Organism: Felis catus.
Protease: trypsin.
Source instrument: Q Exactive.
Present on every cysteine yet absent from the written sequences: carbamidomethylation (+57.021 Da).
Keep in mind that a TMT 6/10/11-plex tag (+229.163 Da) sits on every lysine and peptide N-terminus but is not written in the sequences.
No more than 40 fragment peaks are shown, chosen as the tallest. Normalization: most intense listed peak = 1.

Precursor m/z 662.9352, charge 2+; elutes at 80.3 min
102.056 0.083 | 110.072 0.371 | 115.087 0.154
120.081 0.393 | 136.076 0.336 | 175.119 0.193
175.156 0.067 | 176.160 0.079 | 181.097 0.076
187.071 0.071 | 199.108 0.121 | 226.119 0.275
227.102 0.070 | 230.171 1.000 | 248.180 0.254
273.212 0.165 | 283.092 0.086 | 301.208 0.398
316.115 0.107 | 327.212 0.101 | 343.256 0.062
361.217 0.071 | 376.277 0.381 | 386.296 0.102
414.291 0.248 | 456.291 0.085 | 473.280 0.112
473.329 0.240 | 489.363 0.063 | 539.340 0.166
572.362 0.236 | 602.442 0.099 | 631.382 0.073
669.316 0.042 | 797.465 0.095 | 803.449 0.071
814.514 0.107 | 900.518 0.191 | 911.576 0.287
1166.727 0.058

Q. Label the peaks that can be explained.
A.
whole tag 230.171
a1 273.212
b1 301.208
y1 376.277
a2 386.296
b2 414.291
y6^2 456.291
y2 489.363
y3 602.442
y5 814.514
y6 911.576

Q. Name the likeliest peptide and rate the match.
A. ALPPDLLK (confidence 0.99)

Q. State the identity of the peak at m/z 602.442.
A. The ion at m/z 602.442 is y3, corresponding to the last 3 residues (LLK), charge 1+.